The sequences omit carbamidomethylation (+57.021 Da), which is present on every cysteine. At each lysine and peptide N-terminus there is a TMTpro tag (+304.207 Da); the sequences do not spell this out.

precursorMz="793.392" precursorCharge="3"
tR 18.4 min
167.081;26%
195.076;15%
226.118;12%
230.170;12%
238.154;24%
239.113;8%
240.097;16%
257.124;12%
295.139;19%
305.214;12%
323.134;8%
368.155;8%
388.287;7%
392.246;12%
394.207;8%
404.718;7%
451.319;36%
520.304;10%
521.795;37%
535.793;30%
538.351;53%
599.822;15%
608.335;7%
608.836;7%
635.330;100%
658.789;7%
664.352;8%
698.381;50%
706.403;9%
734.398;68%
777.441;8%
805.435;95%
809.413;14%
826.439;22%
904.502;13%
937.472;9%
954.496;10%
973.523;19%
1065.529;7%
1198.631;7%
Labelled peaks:
mz,ion
451.319,y1 +K
538.351,y2 +S
698.381,y3 +C
826.439,y4 +Q
954.496,y5 +Q
392.246,b1 +S
520.304,b2 +Q
635.330,b3 +D
734.398,b4 +V
805.435,b5 +A
904.502,b6 +V
809.413,y4-NH3
404.718,y4-H2O++
937.472,y5-NH3
1065.529,y6-NH3
973.523,b7-H3PO4
1198.631,b9-H3PO4
706.403,a4
777.441,a5
226.118,PQ internal
257.124,QQ internal
305.214,intact tag
Top hit: SQDVAVS(ph)PQQQQCSK (confidence 0.99)
Mods: phosphorylation on S7; Monoisotopic mass: 2377.1594 Da; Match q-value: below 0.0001; Protein's organism: Homo sapiens; Neutral mass: 2377.154 Da; Order taken from the database: S7-Q10

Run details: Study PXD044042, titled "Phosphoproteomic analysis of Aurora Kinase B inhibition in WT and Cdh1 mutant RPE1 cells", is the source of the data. The origin of the sample is Homo sapiens. Digestion of the proteins employed trypsin. Peptides were fragmented with HCD and the spectra were recorded on Orbitrap Eclipse.